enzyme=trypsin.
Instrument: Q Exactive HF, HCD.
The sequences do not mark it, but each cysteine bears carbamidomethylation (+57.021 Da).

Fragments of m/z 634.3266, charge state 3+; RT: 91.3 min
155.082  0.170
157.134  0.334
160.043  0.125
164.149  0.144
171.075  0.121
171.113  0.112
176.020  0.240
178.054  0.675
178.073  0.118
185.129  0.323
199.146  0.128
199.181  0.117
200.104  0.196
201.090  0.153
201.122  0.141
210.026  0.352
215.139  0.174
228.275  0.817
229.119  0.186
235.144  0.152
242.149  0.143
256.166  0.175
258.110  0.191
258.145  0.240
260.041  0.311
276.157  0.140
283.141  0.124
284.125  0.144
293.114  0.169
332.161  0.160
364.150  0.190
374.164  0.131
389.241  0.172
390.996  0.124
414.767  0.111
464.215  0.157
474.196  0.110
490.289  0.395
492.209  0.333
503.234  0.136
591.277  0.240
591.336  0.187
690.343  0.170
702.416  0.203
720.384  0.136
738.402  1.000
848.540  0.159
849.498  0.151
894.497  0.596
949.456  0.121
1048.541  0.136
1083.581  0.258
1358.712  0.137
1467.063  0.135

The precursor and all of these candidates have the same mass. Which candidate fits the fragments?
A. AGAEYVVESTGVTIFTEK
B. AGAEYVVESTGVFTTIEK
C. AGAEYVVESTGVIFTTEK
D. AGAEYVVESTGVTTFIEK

B fits best. The counts of b and y ions that match are 7 for A, 10 for B, 7 for C and 8 for D.

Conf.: 99%
Interpreted peaks:
  738.402 y6
  894.497 y8
  490.289 y4
  492.209 b5
  591.277 b6
  258.145 y2-H2O
  200.104 b3
  258.110 int GAE
  364.150 int AEY
  591.336 y5
  389.241 y3
  690.343 b7
  464.215 a5
  276.157 y2
  474.196 b5-H2O